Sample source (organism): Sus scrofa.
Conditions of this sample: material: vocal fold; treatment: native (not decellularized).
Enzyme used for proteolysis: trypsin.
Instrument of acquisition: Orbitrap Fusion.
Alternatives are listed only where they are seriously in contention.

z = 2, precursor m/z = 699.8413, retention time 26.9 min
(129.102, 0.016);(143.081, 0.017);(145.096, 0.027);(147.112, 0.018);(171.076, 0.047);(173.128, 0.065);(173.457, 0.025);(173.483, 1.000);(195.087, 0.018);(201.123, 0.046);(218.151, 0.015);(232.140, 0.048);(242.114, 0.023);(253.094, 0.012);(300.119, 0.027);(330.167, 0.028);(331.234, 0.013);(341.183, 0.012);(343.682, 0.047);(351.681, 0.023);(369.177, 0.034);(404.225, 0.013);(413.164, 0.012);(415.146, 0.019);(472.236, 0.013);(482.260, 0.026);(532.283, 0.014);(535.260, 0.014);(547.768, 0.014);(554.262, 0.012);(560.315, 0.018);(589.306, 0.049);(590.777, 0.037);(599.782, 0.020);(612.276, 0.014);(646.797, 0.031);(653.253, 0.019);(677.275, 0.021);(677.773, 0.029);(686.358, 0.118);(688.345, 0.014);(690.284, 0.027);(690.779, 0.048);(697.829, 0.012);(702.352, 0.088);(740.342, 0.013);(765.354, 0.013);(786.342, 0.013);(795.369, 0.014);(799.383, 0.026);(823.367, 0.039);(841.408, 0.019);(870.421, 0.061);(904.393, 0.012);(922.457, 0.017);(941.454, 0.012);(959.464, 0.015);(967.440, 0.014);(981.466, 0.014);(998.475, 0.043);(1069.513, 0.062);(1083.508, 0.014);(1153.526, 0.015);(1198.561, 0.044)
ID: SLEAQADK(cm)YSTK (70%)
Neutral mass: 1397.668 Da
Peak identities: 173.128 -> a_2, 1069.513 -> y_9, 870.421 -> y_7, 201.123 -> b_2, 1198.561 -> y_10, 998.475 -> y_8, 590.777 -> y_10-18^2+, 330.167 -> b_3, 799.383 -> y_6, 599.782 -> y_10^2+, 147.112 -> y_1, 129.102 -> y_1-18, 535.260 -> y_9^2+